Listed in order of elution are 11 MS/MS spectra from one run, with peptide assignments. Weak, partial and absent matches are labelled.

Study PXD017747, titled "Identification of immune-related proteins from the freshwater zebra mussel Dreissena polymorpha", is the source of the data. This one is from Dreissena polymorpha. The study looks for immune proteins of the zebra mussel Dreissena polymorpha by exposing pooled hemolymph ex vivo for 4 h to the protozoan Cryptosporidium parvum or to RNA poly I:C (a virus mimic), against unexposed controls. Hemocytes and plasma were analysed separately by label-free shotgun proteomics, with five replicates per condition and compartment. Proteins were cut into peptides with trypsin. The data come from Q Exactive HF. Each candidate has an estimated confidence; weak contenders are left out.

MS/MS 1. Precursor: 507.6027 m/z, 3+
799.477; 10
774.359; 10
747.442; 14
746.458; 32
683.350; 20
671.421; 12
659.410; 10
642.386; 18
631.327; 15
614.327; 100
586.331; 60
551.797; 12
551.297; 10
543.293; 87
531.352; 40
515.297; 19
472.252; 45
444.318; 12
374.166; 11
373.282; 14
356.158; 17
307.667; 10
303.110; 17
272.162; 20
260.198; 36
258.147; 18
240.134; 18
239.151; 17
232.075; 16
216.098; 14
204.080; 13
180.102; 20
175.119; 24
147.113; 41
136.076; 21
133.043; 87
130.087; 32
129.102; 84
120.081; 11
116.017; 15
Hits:
1) VRSEAAC[+57.0215]SQSAILK at M+1	almost certain
Peak annotations: 614.327: b6+, 543.293: b5+, 133.043: immonium C(cam), 129.102: y1-H2O+, 586.331: a6+, 472.252: b4+, 147.113: y1+, 531.352: y5+, 260.198: y2+, 130.087: y1-NH3+, 272.162: internal SAI, 515.297: a5+, 642.386: y6-NH3+, 239.151: b2-NH3+, 232.075: internal AC[+57.0215], 373.282: y3+, 216.098: internal SQ, 204.080: internal AC[+57.0215]-CO, 444.318: y4+, 374.166: internal SQSA, 120.081: b2-NH3++, 659.410: y6+, 774.359: b7+, 307.667: b6++

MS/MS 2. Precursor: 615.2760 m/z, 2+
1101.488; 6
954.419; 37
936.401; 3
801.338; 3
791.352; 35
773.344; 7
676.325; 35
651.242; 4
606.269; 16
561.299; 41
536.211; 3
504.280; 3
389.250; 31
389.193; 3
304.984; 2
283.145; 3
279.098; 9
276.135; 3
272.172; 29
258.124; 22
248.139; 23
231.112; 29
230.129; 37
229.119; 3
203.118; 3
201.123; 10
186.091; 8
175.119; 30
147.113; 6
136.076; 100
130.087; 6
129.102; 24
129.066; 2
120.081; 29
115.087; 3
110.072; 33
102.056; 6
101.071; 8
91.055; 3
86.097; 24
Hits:
1) QFYDDGDTIR	more likely than not
Peak annotations: 136.076: immonium Y, 561.299: y5+, 954.419: y8+, 676.325: y6+, 791.352: y7+, 389.250: y3+, 175.119: y1+, 120.081: immonium F, 86.097: immonium L/I, 248.139: a2+, 258.124: b2-H2O+, 606.269: prec-H2O++, 279.098: internal YD, 101.071: a1+, 773.344: y7-H2O+, 1101.488: y9+, 651.242: b5-H2O+, 276.135: b2+, 504.280: y4+, 936.401: y8-H2O+, 536.211: b4-H2O+

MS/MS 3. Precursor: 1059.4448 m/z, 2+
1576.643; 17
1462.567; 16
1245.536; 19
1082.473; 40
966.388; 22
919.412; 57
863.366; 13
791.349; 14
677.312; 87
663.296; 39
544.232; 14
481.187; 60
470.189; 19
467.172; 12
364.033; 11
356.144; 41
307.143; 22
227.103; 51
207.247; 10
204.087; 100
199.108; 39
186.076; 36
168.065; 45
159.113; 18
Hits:
1) SVPEENGC[+57.0215]YYGANPVC[+71.0371]C[+57.0215]K	highly likely
Peak annotations: 677.312: y5+, 481.187: y3+, 919.412: y8+, 227.103: internal PE, 356.144: internal PEE, 1082.473: y9+, 199.108: internal PE-CO, 307.143: y2+, 966.388: y16++, 1245.536: y10+, 470.189: internal PEEN, 159.113: a2+, 1576.643: y13+, 1462.567: y12+, 791.349: y6+

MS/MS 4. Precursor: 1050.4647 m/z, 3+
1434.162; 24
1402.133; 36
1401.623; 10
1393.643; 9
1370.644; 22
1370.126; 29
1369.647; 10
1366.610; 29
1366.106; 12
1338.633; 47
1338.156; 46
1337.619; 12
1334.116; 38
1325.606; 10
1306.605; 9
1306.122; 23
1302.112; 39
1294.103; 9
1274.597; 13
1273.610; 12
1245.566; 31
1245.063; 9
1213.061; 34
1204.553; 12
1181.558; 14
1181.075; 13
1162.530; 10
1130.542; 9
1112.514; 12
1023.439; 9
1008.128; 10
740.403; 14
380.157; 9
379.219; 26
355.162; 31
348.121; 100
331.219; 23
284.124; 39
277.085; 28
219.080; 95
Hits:
1) AM[+15.9949]EAGGQTTFC[+57.0215]LQM[+31.9898]ENMASQASPSIERR	less likely
2) AM[+15.9949]EAGGQTTFC[+57.0215]LQMENM[+31.9898]ASQASPSIERR	less likely
Peak annotations, assuming the first: 348.121: b3+, 219.080: b2+, 284.124: b3-CH4SO+, 355.162: b4-CH4SO+, 1366.610: y24++ iso1, 379.219: y6++, 331.219: y2+, 740.403: y6-NH3+, 1366.106: y24++, 1401.623: y25++, 1245.063: y21++

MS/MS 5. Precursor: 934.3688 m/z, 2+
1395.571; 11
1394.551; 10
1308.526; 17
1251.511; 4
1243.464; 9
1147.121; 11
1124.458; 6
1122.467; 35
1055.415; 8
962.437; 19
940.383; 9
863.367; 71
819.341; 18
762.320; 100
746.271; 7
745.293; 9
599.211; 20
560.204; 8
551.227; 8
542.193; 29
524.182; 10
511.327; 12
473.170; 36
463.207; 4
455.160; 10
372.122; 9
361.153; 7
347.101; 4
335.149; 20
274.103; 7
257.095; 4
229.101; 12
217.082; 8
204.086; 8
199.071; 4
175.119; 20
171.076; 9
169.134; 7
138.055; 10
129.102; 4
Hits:
1) C[+39.9949]IDTSGEC[+57.0215]VTPNSEC[+57.0215]R	more likely than not
Peak annotations: 762.320: y6+, 863.367: y7+, 473.170: b4+, 1122.467: y9+, 542.193: b5-H2O+, 175.119: y1+, 335.149: y2+, 599.211: b6-H2O+, 962.437: y8+, 1308.526: y11+, 229.101: a2+, 1395.571: y12+, 455.160: b4-H2O+, 745.293: y6-NH3+, 372.122: b3+, 551.227: y4+, 560.204: b5+, 217.082: internal DT, 746.271: b7+, 361.153: internal C[+57.0215]VT, 274.103: internal SGE, 257.095: b2+, 1251.511: y10+, 199.071: internal DT-H2O, 347.101: internal GEC[+57.0215]

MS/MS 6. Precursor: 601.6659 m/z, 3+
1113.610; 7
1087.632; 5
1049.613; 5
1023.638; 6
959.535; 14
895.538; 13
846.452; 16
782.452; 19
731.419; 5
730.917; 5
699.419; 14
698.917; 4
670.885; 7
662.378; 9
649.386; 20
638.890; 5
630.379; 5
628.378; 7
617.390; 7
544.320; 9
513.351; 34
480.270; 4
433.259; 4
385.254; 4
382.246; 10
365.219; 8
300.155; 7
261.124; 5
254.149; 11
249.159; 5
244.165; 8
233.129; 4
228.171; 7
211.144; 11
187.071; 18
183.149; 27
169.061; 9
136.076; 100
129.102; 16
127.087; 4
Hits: no peptide assigned

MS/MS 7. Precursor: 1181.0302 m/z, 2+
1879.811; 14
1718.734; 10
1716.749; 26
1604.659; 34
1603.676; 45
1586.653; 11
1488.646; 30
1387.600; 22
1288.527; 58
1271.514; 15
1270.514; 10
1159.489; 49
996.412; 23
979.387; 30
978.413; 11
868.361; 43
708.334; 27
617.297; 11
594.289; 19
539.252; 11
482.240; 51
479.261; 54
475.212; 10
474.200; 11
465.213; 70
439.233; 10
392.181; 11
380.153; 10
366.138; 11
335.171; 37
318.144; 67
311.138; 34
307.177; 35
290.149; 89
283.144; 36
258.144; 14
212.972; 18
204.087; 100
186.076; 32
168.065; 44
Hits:
1) K[+43.0058]YFYLDTVEYQC[+57.0215]NDGFQK	highly likely
Peak annotations: 465.213: b3-NH3+, 318.144: b2-NH3+, 1288.527: y10+, 479.261: y4+, 482.240: b3+, 1159.489: y9+, 1603.676: y13+, 868.361: y7+, 335.171: b2+, 283.144: internal YF-CO, 307.177: a2+, 311.138: internal YF, 1488.646: y12+, 979.387: y8-NH3+, 708.334: y6+, 1716.749: y14+, 996.412: y8+, 1387.600: y11+, 594.289: y5+, 1271.514: y10-NH3+, 258.144: y2-NH3+, 1879.811: y15+, 474.200: internal YFY, 1586.653: y13-NH3+, 539.252: internal FYLD, 978.413: y8-H2O+, 392.181: internal YLD, 1270.514: y10-H2O+

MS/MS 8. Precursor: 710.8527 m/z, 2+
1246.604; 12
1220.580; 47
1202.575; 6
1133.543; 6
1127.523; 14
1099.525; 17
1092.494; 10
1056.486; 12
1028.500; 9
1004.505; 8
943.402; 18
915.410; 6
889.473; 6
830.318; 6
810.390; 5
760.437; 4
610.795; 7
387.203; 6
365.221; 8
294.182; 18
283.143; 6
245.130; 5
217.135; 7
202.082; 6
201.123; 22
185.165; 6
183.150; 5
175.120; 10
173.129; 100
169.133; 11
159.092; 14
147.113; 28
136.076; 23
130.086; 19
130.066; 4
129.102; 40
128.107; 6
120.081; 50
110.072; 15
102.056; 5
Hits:
1) SISEDEFLIAFK + a sodium ion in place of a proton (+21.982 Da) (site open)	highly likely
Peak annotations: 173.129: a2+, 120.081: immonium F, 1220.580: y10+, 129.102: y1-H2O+, 147.113: y1+, 201.123: b2+, 130.086: y1-NH3+, 943.402: b8+, 294.182: y2+, 1099.525: a10+, 1127.523: b10+, 1056.486: b9+, 1004.505: y8+, 365.221: y3+, 610.795: y10++, 1133.543: y9+, 830.318: b7+, 1202.575: y10-H2O+, 915.410: a8+, 889.473: y7+, 102.056: immonium E

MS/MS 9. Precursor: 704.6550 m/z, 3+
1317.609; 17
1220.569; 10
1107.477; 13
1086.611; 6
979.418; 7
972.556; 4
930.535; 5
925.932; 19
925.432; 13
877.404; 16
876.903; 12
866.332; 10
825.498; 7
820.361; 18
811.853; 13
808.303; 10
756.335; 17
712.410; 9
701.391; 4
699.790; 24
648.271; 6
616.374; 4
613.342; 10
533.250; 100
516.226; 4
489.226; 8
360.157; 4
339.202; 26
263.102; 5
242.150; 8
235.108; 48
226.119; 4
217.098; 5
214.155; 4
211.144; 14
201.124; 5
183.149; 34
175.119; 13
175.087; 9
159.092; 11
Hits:
1) DFPLQLPQETLC[+57.0215]DPTC[+57.0215]R plus a sodium ion in place of a proton (+21.982 Da), site not determined	highly likely
Peak annotations: 533.250: y4+, 235.108: a2+, 183.149: internal PL-CO, 339.202: internal PLQ, 699.790: y11++, 925.932: y15++ iso1, 820.361: y13++, 756.335: y12++, 877.404: y14++ iso1, 211.144: internal PL, 925.432: y15++, 811.853: y13-NH3++, 175.119: y1+, 876.903: y14++, 808.303: y6+, 242.150: internal LQ, 648.271: y5+, 263.102: b2+, 516.226: y4-NH3+, 214.155: internal LQ-CO, 226.119: internal PQ, 360.157: b3+

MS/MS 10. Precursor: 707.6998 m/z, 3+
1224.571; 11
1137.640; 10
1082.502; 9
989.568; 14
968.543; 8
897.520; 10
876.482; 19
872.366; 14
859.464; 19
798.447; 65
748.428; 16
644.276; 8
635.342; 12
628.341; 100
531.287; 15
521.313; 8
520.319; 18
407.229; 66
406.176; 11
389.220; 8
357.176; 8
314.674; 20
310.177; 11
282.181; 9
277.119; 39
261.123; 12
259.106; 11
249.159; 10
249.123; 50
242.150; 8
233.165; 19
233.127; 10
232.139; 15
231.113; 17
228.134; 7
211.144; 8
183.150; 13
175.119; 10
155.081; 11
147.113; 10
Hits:
1) [+26.0157]-LYYGMPMSLAAVGLPGLEGR	less likely
Peak annotations: 628.341: y6+, 798.447: y8+, 314.674: y6++, 531.287: y5+, 232.139: y2+, 1224.571: b11+, 897.520: y9+, 175.119: y1+, 1082.502: b9+, 242.150: internal AAV, 357.176: internal GLEG, 968.543: y10+, 228.134: internal AVG

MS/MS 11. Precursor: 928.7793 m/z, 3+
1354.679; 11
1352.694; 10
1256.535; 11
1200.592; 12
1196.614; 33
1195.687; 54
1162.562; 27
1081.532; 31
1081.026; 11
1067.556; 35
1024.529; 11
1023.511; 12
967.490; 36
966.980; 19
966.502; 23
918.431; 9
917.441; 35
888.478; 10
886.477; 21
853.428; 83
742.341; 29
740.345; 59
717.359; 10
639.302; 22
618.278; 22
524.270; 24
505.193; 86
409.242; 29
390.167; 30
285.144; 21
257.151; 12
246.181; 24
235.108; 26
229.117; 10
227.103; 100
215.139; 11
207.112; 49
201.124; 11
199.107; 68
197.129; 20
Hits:
1) FSPEYDIVSVDSAGVETIITDDYVK and a sodium ion in place of a proton (+21.982 Da), position not fixed by the fragments	highly likely
Peak annotations: 227.103: internal PE, 505.193: internal PEYD, 853.428: y7+, 199.107: internal PE-CO, 740.345: y6+, 207.112: a2+, 967.490: y18++ iso1, 1067.556: y9+, 917.441: y17++, 1196.614: y10+, 390.167: internal PEY, 409.242: y3+, 1162.562: y21++, 235.108: b2+, 524.270: y4+, 246.181: y2+, 966.502: y8+, 618.278: internal PEYDI, 639.302: y5+, 197.129: internal TI-H2O, 966.980: y18++, 1023.511: y19++, 215.139: internal TI, 201.124: internal DI-CO, 1081.026: y20++, 1256.535: b11-H2O+, 229.117: internal DI, 1352.694: y12+